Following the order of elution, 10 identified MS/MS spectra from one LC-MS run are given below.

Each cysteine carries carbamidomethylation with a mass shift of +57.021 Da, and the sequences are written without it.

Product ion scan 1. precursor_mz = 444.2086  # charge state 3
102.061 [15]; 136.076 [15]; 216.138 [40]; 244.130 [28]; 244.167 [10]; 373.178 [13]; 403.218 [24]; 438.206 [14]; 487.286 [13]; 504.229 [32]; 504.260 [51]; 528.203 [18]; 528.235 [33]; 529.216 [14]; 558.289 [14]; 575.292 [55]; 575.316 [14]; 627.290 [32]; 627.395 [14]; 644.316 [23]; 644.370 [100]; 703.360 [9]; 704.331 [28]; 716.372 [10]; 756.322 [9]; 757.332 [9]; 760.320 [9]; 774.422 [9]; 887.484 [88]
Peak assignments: 438.206 prec-H2O+++, 504.260 y4, 575.292 y5, 627.290 b5, 704.331 y6, 756.322 b6
Candidates, best first:
#1 HQFDVEATNNR	0.90
Explained intensity: 25%; Order not shown by the fragments: H1-V5, T8-R11

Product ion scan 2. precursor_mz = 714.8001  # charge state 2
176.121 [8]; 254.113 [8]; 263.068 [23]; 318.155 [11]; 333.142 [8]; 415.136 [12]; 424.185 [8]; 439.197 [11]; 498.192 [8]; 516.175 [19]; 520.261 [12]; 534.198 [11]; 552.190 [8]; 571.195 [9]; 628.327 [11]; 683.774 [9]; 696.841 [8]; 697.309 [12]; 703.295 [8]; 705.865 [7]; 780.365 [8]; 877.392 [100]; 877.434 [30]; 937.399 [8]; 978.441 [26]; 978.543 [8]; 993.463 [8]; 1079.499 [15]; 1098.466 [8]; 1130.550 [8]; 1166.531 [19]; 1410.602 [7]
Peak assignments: 263.068 b2, 439.197 y7++, 552.190 b5, 780.365 y6, 877.392 y7, 978.441 y8, 1079.499 y9, 1166.531 y10
Candidates, best first:
#1 M(ox)DSTTPPYSEER	0.90
Explained intensity: 46%; Order not shown by the fragments: M1-D2, P7-R12

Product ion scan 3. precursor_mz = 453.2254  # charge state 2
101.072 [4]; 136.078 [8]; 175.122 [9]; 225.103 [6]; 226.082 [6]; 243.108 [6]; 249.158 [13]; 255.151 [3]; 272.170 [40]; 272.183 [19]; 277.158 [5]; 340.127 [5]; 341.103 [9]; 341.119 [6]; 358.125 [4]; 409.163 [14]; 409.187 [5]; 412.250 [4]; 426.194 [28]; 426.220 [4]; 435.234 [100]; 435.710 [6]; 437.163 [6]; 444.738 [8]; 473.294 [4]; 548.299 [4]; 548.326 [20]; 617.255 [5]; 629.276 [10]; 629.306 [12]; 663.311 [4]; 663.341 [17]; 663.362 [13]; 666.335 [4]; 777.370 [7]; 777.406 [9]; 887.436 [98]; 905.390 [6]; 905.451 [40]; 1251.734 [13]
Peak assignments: 101.072 a1, 136.078 imm(Y), 175.122 y1, 225.103 b2-H2O, 226.082 b2-NH3, 243.108 b2, 272.170 y2, 340.127 b3-H2O, 341.103 b3-NH3, 435.234 y3, 548.326 y4, 617.255 b5-NH3, 663.341 y5, 905.451 prec
Candidates, best first:
#1 QNDIYPR	0.99
Explained intensity: 47%; Source protein: Peptidase M60 domain-containing protein (X801_06948, A0A1S8WRW9); Order not shown by the fragments: Q1-N2

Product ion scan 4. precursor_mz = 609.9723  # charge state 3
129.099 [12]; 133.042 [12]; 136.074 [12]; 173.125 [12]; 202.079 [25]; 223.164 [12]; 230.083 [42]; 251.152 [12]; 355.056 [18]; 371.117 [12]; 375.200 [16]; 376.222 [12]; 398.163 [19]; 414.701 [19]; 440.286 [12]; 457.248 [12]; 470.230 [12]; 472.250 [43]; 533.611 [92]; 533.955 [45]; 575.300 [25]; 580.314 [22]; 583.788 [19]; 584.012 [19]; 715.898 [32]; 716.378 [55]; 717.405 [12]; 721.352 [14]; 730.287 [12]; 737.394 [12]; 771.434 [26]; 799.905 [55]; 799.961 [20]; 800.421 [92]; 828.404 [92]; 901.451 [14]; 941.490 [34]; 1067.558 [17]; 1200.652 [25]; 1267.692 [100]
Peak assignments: 133.042 imm(C(cam)), 136.074 imm(Y), 202.079 a2, 375.200 y4, 398.163 b4, 414.701 y8++, 440.286 PTKL internal, 472.250 y5, 828.404 y8, 941.490 y9, 1267.692 y12
Candidates, best first:
#1 NDPAYPTKLPVCPGGNK	0.90
Explained intensity: 33%; Order not shown by the fragments: N1-A4, P6-K8, P10-C12, G14-K17

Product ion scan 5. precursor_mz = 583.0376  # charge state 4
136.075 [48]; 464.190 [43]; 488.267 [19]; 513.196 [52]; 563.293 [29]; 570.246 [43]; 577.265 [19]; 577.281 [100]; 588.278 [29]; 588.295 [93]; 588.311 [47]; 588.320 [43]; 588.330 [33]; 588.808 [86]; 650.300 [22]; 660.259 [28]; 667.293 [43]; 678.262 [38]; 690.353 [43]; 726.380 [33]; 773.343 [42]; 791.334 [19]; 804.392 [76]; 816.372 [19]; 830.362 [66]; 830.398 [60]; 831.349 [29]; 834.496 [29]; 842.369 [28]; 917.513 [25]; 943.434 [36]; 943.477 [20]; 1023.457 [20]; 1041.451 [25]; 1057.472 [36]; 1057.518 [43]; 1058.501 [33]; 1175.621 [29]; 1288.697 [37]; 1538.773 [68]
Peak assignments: 136.075 imm(Y), 513.196 b5-H2O, 588.311 y10++, 660.259 b6-H2O, 678.262 b6, 726.380 y12++, 773.343 b7-H2O, 834.496 y7, 1023.457 b9-H2O, 1041.451 b9, 1175.621 y10, 1288.697 y11, 1538.773 y13
Candidates, best first:
#1 EGTNEFLSYLPDEPVHEKPK	0.90
Explained intensity: 30%; Order not shown by the fragments: E1-F6, P11-E13, P14-K20

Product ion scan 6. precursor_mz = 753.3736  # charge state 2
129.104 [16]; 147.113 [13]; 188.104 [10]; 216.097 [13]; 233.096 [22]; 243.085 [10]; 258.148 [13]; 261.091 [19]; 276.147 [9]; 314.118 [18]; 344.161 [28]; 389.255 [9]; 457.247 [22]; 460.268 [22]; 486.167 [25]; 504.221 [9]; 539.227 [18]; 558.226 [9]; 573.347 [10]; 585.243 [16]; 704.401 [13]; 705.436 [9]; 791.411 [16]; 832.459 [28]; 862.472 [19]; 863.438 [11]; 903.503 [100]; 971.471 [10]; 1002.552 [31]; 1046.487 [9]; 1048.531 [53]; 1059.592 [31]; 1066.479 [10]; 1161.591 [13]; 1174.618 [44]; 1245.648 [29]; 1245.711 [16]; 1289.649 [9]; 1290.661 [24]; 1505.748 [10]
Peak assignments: 147.113 y1, 233.096 a2, 243.085 b2-H2O, 258.148 y2-H2O, 261.091 b2, 314.118 b3-H2O, 460.268 y4, 486.167 b5-H2O, 585.243 b6-H2O, 704.401 y6, 832.459 y7, 903.503 y8, 1002.552 y9, 1059.592 y10, 1174.618 y11, 1245.648 y12
Candidates, best first:
#1 EMADGVAQMIAIEK	0.99
Explained intensity: 54%; Order not shown by the fragments: E1-M2, M9-I10, A11-E13

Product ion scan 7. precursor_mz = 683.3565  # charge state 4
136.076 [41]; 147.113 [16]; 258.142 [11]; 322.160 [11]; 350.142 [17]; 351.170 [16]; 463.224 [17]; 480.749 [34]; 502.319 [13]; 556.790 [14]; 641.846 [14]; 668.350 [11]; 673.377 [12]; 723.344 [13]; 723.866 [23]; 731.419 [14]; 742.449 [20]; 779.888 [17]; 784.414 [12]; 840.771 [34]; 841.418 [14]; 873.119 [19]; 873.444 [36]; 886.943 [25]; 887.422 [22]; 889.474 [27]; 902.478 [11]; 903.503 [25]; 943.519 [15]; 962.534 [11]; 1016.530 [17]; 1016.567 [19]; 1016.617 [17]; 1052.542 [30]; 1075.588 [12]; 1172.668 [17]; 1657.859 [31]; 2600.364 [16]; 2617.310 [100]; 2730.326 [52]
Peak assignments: 136.076 imm(Y), 147.113 y1, 258.142 y2-NH3, 723.344 y12++, 731.419 b7, 779.888 y13++, 840.771 y22+++, 873.119 y23+++, 886.943 y15++, 889.474 y8, 1052.542 y9, 1657.859 y14, 2617.310 y23
Candidates, best first:
#1 IPGLVNHNLDVLYTEYSANKDVQK	0.90
Explained intensity: 43%; Source protein: Tetraspanin (T265_10204, A0A074Z349); Order not shown by the fragments: G3-H7, N8-L9, Y13-E15, S17-Q23

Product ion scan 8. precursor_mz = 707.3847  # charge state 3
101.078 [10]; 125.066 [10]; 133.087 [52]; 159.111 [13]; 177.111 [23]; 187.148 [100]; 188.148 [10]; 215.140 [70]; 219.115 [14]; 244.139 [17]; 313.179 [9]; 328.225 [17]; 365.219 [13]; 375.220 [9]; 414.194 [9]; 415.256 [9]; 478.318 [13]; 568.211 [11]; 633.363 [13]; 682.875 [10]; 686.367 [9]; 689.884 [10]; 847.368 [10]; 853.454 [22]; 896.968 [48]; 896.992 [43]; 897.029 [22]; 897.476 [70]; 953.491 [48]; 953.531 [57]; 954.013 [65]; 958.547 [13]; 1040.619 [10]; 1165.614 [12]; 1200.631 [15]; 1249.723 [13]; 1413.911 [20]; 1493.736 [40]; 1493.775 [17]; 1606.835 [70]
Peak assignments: 187.148 a2, 215.140 b2, 328.225 b3, 375.220 y3, 415.256 b4, 853.454 y15++, 896.968 y16++, 897.476 y16++ M+1, 1493.736 y13, 1606.835 y14
Candidates, best first:
#1 TLISVIEDYKGDANLILDK	0.90
Explained intensity: 43%; Order not shown by the fragments: T1-L2, E7-I16, L17-K19

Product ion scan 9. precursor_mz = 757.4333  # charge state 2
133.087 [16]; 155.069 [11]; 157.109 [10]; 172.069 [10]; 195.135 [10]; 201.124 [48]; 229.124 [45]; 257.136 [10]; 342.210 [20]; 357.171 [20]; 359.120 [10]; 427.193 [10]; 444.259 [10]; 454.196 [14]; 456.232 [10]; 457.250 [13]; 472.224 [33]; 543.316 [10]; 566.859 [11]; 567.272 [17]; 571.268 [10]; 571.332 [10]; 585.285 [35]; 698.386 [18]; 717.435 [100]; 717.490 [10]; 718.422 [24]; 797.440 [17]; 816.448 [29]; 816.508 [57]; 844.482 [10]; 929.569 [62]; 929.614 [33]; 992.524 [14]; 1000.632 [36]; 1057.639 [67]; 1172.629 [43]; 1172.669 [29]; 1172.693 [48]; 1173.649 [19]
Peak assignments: 201.124 a2, 567.272 b6-H2O, 585.285 b6, 717.435 y6, 797.440 b8, 816.508 y7, 929.569 y8, 1000.632 y9, 1057.639 y10, 1172.669 y11
Candidates, best first:
#1 DLIDGAIVPLNFVK	0.90
Explained intensity: 47%; Source protein: Thioredoxin (X801_05702, A0A1S8WVT1); Order not shown by the fragments: D1-I3, P9-K14

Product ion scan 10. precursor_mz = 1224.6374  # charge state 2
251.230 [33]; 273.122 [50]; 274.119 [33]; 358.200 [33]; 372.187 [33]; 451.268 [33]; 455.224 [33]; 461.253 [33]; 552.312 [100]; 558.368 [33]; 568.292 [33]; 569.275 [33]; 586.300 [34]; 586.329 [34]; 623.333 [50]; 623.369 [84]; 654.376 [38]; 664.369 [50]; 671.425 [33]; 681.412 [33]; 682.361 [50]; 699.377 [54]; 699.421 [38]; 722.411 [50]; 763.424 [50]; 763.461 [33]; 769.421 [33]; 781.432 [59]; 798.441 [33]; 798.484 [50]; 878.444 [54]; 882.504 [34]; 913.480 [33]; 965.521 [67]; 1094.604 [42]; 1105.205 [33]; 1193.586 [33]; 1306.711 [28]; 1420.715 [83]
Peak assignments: 273.122 b3, 451.268 y3, 455.224 b5-H2O, 552.312 y4, 586.329 b6, 681.412 b7-H2O, 699.421 b7, 722.411 y6, 781.432 b8-NH3, 798.484 b8, 965.521 y8, 1306.711 y11, 1420.715 y12
Candidates, best first:
#1 TGNLSLLVDDNLVEQDVATLYR	0.90
Explained intensity: 39%; Order not shown by the fragments: T1-N3, L4-L6, L12-E14, Q15-D16, V17-A18, L20-R22

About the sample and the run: The material is from Opisthorchis viverrini. The study characterises the proteome of the larger extracellular vesicles (microvesicles pelleting at 15,000 g) released by the liver fluke Opisthorchis viverrini. Vesicles were split into surface-exposed peptides, luminal cargo and membrane-associated proteins, and each fraction was analysed by LC-MS/MS. Conditions of this sample: material: extracellular vesicles pelleting at 15,000 g (microvesicles); extract: EV cargo (luminal) proteins. Proteolysis was carried out with trypsin. Instrument: TripleTOF 6600.